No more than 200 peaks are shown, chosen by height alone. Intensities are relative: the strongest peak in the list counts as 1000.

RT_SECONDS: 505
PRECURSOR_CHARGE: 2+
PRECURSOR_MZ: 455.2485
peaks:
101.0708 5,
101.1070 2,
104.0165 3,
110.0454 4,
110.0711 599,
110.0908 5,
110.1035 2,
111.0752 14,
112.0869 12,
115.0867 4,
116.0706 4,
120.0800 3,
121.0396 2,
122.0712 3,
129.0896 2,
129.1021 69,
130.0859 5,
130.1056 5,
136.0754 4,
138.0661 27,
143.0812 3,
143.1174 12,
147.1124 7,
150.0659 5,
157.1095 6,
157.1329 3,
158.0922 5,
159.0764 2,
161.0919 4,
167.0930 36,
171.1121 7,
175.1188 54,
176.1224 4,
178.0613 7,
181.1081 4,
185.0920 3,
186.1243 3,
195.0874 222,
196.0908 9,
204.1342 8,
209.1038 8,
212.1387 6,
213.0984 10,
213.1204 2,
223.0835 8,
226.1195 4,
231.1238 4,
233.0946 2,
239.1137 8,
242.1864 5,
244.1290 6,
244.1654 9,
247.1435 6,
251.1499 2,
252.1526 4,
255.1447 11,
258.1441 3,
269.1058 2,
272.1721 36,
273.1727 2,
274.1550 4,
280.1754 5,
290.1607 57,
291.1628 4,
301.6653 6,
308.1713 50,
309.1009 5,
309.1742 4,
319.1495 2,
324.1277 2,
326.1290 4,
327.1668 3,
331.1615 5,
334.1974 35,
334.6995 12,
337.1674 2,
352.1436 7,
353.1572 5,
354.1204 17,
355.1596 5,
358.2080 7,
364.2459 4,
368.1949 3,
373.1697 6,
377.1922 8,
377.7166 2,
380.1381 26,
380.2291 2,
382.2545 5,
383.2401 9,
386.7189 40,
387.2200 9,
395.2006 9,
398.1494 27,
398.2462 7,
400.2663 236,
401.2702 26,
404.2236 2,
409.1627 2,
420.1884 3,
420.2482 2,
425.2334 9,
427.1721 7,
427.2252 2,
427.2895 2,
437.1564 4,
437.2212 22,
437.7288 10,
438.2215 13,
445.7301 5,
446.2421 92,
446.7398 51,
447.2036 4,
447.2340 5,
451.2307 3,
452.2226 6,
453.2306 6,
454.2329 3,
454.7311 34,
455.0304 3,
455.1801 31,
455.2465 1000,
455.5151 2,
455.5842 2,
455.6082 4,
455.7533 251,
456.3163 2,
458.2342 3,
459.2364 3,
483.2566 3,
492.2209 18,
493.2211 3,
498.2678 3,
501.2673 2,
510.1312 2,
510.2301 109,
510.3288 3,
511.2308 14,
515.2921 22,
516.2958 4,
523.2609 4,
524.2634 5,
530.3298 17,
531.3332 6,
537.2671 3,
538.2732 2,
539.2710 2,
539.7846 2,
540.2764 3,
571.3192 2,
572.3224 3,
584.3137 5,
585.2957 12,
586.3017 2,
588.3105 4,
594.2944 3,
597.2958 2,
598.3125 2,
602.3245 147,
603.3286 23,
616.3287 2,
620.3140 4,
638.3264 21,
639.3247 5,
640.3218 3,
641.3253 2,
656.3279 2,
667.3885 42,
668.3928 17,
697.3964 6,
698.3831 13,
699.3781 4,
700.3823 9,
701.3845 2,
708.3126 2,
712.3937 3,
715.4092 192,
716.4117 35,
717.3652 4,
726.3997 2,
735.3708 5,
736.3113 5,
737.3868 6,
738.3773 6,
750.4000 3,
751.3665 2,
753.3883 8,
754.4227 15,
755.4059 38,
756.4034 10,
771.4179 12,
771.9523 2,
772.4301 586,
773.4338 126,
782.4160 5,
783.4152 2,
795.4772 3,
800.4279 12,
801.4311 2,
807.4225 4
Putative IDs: {"HGLSDKPR": "99%"}
Modifications: none | Chemical formula: C38H64N14O12 | Precursor error: -0.4 ppm | Matched intensity: 78% | Cleavages seen: 7 of 7 | Source protein: DNA-directed RNA polymerase subunit beta' (rpoC, B2UQY1) | Protein positions: 11-18 | Protein's organism: Akkermansia muciniphila | Measured neutral mass: 908.482 Da | Cleavage: one end was not made by the enzyme
Ion assignments: y(1) = 175.1188; y(2) = 272.1721; y(3) = 400.2663; y(4) = 515.2921; y(5) = 602.3245; y(5)^2 = 301.6653; y(6) = 715.4092; y(6)^2 = 358.2080; y(7) = 772.4301; y(7)^2 = 386.7189; b(2) = 195.0874; b(3) = 308.1713; b(4) = 395.2006; b(5) = 510.2301; b(6) = 638.3264; b(7) = 735.3708; b(7)^2 = 368.1949; y(1)-H2O = 157.1095; y(1)-NH3 = 158.0922; y(2)-NH3 = 255.1447; y(3)-H2O = 382.2545; y(3)-NH3 = 383.2401; y(4)-NH3 = 498.2678; y(5)-H2O = 584.3137; y(5)-NH3 = 585.2957; y(6)-H2O = 697.3964; y(6)-NH3 = 698.3831; y(7)-H2O = 754.4227; y(7)-NH3 = 755.4059; y(7)-H2O^2 = 377.7166; b(3)-H2O = 290.1607; b(4)-H2O = 377.1922; b(5)-H2O = 492.2209; b(6)-H2O = 620.3140; b(7)-H2O = 717.3652; a(2) = 167.0930; a(3) = 280.1754; prec-H2O^2 = 446.2421; prec^2 = 455.2465; int GL-CO = 143.1174; int GL = 171.1121; int DK = 244.1290; int GLS = 258.1441; int SDK = 331.1615; int GLSD = 373.1697; imm(K) = 101.1070; imm(H) = 110.0711; imm(R-NH3) = 112.0869; imm(H) isotope = 111.0752; y(1) isotope = 176.1224; b(2) isotope = 196.0908; y(2) isotope = 273.1727; b(3)-H2O isotope = 291.1628; b(3) isotope = 309.1742; y(7)^2 isotope = 387.2200; y(3) isotope = 401.2702; prec-H2O^2 isotope = 446.7398; b(5)-H2O isotope = 493.2211; b(5) isotope = 511.2308; y(4) isotope = 516.2958; y(5)-NH3 isotope = 586.3017; y(5) isotope = 603.3286; b(6) isotope = 639.3247; y(6) isotope = 716.4117; y(7)-NH3 isotope = 756.4034; y(7) isotope = 773.4338

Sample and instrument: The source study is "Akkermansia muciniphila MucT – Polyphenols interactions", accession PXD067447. Sample source (organism): Akkermansia muciniphila ATCC BAA-835. Sample details: strain: MucT (ATCC BAA-835); material: cells; medium: basal medium; treatment: vehicle control; time: 21 h. The proteins underwent trypsin digestion. How were the spectra acquired? On Orbitrap Exploris 480, using HCD.